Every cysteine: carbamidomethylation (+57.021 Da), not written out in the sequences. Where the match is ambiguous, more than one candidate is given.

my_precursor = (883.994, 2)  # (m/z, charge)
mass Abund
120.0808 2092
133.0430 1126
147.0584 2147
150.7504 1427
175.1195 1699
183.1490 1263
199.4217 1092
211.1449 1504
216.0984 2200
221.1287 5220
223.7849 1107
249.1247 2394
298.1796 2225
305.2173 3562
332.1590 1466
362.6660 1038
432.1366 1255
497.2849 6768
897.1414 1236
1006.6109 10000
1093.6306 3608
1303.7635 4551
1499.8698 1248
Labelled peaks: 175.1195 y1, 497.2849 y5, 1006.6109 y10, 1093.6306 y11, 1303.7635 y13, 249.1247 b2, 332.1590 b3-18, 221.1287 a2, 183.1490 PL-28 internal, 211.1449 PL internal, 216.0984 TN internal, 298.1796 PLS internal, 120.0808 immonium F
Hits:
1. TFTNPLSPLSLVPGAPR - very likely
Share of listed intensity explained: 75%
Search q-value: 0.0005
Protein: Intracellular poly(3-hydroxybutyrate) depolymerase (phaZ1, Q0KCI0)
Residues: 26-42
Observed mass: 1765.973 Da
Stretches of unproven order: T1-F2, T3-N4, P5-L6, P8-V12, P13-P16

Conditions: The sample under study is from Cupriavidus necator H16. Recorded for this sample: strain: Re2058/pCB113 (derived from H16); material: promoter pull-down eluate from crude protein extract; medium: mineral salts medium with canola oil and urea; treatment: promoter DNA pull-down. The protein sample was treated with trypsin for digestion. The instrument used was Q Exactive HF. The peak lists were processed by MaxQuant, which moves fragments of known charge to their 1+ m/z.